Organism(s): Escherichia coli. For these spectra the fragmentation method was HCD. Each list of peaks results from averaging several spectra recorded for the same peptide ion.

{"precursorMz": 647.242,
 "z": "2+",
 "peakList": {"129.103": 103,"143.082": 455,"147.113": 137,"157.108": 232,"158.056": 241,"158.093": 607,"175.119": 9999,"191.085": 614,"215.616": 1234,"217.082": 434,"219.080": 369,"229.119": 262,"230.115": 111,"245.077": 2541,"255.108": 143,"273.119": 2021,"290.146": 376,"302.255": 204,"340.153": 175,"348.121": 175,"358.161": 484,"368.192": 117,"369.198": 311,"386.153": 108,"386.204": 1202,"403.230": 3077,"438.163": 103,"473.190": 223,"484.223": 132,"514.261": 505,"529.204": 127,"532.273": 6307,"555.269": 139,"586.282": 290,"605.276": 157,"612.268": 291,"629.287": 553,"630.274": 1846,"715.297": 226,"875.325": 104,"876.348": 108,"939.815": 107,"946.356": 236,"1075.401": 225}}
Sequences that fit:
* SMEAC(+57.02)C(+57.02)ADGHR	99%
Chemical formula: C47H76N18O19S3; Calculated mass: 1292.4696 Da; Order not shown by the fragments: S1-M2, G9-H10
Identified fragments:
ion	m/z
y1-H2O	157.11
y1-NH3	158.09
y1	175.12
a2	191.09
b2	219.08
b3	348.12
y3	369.20
y7++	438.16
y4	484.22
y9-H2O++	529.20
y5	555.27
y6	715.30
y7	875.33
y8	946.36
y9	1075.40